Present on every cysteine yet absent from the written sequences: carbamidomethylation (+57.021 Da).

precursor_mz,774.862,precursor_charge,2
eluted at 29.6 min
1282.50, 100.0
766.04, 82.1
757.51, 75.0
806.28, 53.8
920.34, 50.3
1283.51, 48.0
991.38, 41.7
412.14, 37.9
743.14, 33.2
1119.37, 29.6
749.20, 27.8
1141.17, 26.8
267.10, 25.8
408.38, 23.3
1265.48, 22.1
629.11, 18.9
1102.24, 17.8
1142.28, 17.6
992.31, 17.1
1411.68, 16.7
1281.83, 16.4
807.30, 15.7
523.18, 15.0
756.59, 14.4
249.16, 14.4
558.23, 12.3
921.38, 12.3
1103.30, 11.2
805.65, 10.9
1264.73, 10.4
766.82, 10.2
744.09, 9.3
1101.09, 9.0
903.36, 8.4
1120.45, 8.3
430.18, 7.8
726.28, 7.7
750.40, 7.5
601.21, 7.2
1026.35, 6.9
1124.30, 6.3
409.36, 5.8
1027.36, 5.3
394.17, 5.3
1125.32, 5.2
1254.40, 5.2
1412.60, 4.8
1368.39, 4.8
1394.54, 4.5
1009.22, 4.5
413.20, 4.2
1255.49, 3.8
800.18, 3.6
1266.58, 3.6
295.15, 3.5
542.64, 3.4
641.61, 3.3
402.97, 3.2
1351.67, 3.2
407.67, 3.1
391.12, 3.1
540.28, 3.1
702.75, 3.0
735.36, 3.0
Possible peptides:
#1 HEYQANGPEDLNR[Label:13C(6)] | 0.99
Formula: C58[13C]6H95N21O24
Intensity explained: 81%
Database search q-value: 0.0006
Source protein: Destrin (Dstn, Q9R0P5)
Residues: 133-145
Organism: Mus musculus
Measured neutral mass: 1547.709 Da
Order not shown by the fragments: P8-E9
Peak annotations:
1282.50: y11
766.04: precursor-18^2+
806.28: y7
920.34: y8
1283.51: y11 iso1
991.38: y9
412.14: b3-18
743.14: b6
1119.37: y10
749.20: y6
1141.17: b10
267.10: b2
408.38: y3
1265.48: y11-17
629.11: b5
1142.28: b10 iso1
992.31: y9 iso1
1411.68: y12
807.30: y7 iso1
523.18: y4
249.16: b2-18
558.23: b4
921.38: y8 iso1
744.09: b6 iso1
903.36: y8-17
1120.45: y10 iso1
430.18: b3
726.28: b6-17
601.21: a5
1026.35: b9
1124.30: b10-17
409.36: y3 iso1
1027.36: b9 iso1
1125.32: b10-17 iso1
1254.40: b11
1412.60: y12 iso1
1368.39: b12
1394.54: y12-17
1009.22: b9-17
413.20: b3-18 iso1
1255.49: b11 iso1
800.18: b7
1266.58: y11-17 iso1
295.15: y2
641.61: y11^2+
391.12: y3-17
540.28: b4-18

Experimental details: Sample: Mus musculus. Experimental condition: strain: TtT/GF; material: cultured cells; silac mix: vehicle (light) and SB431542 TGFβ receptor I inhibitor (heavy); fraction: fraction 4. Protease used: trypsin. MS used: LTQ Orbitrap. The fragment scans are low resolution (about ±0.5 m/z).